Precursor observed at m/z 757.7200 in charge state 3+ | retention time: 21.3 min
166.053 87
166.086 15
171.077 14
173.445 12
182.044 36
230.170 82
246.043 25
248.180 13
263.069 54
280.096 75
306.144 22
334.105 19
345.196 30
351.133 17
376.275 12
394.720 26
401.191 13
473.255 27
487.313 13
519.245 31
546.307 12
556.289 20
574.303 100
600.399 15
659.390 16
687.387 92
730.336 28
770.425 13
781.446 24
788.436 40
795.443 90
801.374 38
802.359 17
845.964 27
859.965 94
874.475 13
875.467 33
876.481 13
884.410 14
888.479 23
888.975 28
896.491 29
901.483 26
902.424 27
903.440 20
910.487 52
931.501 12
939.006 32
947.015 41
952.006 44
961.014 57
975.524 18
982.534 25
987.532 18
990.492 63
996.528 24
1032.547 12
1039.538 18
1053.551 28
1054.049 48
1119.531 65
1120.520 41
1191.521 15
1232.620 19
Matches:
* [TMT6plex]-DQTITSDEIK[TMT6plex]ETTANM[Oxidation] (almost certain, 99%)
Modifications: a TMT 6/10/11-plex tag on the N-terminus, a TMT 6/10/11-plex tag on K10 and oxidation on M16; Chemical formula: C88[13C]8H161N21[15N]2O37S; Calculated mass: 2270.1354 Da; Backbone bonds with an ion: 15 of 15; Neutral mass: 2270.138 Da
Fragment ions: y1 (166.053); y2 (280.096); y3 (351.133); b1 (345.196); b2 (473.255); b3 (574.303); b4 (687.387); b5 (788.436); b6 (875.467); b7 (990.492); b8 (1119.531); b9 (1232.620); b10^2 (795.443); b11^2 (859.965); b12^2 (910.487); b13^2 (961.014); b14^2 (996.528); b15^2 (1053.551); y2-17 (263.069); y3-17 (334.105); y7-64 (975.524); b3-18 (556.289); b5-18 (770.425); b12-18^2 (901.483); b13-18^2 (952.006); b14-18^2 (987.532); a3 (546.307); a4 (659.390); intact tag (230.170); b15^2 13C (1054.049)

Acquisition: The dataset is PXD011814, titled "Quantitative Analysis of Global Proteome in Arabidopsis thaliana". This one is from Arabidopsis thaliana. The sample: material: seedling. Cleavage enzyme: trypsin. Acquired on Q Exactive with HCD.